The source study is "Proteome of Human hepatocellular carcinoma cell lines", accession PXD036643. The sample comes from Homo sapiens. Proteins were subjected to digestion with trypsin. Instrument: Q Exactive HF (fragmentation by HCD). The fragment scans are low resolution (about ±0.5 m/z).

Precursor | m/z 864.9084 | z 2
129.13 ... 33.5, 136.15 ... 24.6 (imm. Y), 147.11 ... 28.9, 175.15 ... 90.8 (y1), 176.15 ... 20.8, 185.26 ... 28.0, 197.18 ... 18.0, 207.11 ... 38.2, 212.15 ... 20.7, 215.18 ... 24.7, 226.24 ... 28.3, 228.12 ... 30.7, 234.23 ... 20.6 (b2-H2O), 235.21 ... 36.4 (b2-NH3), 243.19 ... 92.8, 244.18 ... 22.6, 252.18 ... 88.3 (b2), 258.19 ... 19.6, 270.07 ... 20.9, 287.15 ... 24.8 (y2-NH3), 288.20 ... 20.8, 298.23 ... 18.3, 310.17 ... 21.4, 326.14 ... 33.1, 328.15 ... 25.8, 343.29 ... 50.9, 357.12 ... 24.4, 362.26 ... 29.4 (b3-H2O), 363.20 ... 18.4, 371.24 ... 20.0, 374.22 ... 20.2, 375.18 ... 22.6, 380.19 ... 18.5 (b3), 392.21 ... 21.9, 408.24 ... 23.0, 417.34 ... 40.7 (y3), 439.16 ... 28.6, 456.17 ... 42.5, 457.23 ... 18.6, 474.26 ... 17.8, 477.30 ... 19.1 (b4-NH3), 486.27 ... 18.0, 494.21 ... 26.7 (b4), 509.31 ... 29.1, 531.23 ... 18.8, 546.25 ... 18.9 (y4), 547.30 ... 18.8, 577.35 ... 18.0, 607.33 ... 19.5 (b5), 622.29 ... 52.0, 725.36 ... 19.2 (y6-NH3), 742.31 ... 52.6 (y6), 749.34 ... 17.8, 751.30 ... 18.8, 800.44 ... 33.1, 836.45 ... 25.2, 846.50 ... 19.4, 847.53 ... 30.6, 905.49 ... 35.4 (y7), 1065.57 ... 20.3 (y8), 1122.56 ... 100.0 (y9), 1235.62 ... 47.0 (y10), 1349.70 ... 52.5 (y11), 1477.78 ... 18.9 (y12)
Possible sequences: {"HNQNLGC(cam)YPVELER": 0.99}
Modified residues: carbamidomethylation on C7 | Chemical formula: C73H113N23O24S | Matched intensity: 41% | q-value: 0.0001 | Source protein: Membrane-associated guanylate kinase, WW and PDZ domain-containing protein 3 (MAGI3, Q5TCQ9) | Residues: 1013-1026 | Species: Homo sapiens | Residues whose order the peaks leave open: H1-N2, P9-V10, L12-E13